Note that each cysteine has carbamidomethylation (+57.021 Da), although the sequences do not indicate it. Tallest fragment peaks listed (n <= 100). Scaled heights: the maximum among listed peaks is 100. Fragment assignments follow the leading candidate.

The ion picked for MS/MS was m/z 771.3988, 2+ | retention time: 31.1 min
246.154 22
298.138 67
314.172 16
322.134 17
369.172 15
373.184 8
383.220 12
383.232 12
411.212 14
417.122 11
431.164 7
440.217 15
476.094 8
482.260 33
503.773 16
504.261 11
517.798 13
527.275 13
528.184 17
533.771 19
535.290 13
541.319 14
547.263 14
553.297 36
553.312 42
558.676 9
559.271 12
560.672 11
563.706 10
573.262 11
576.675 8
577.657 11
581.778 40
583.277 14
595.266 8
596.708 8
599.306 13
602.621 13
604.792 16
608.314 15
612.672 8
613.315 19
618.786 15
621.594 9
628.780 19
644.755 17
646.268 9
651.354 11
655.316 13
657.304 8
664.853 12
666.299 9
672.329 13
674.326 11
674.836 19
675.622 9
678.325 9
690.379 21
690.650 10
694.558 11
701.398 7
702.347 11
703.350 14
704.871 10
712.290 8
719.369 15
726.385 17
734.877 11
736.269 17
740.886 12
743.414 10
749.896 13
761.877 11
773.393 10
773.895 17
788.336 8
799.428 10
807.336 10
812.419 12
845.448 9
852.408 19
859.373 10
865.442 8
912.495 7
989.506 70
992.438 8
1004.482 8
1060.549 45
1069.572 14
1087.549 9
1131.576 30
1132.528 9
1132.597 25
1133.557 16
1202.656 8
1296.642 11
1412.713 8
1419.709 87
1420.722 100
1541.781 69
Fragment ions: y2 at 246.154, b3 at 298.138, int(AEI) at 314.172, b5 at 482.260, b6-H2O at 535.290, b6 at 553.297, b8-H2O at 719.369, b9 at 852.408, y9 at 989.506, y10 at 1060.549, y11 at 1131.576, b13 at 1296.642
Suggested sequence: PAEIAAPSDPALYAR, probability 0.90
PTMs: none
Formula: C69H108N18O22
Monoisotopic mass: 1540.7886 Da
Precursor error: -3.6 ppm
Matched intensity: 22%
Protein: Inner membrane protein (CCNA_00072, A0A0H3C2N3)
Organism: Caulobacter vibrioides
Cleavage: one end was not made by the enzyme
Order not shown by the fragments: P1-E3, P7-D9, P10-Y13, A14-R15

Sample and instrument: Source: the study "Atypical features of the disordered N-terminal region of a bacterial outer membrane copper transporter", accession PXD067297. The sample is from Caulobacter vibrioides NA1000. Sample conditions: strain: NA1000; medium: PYE. Proteolytic enzyme: trypsin. The experiment used timsTOF Pro as its mass spectrometer.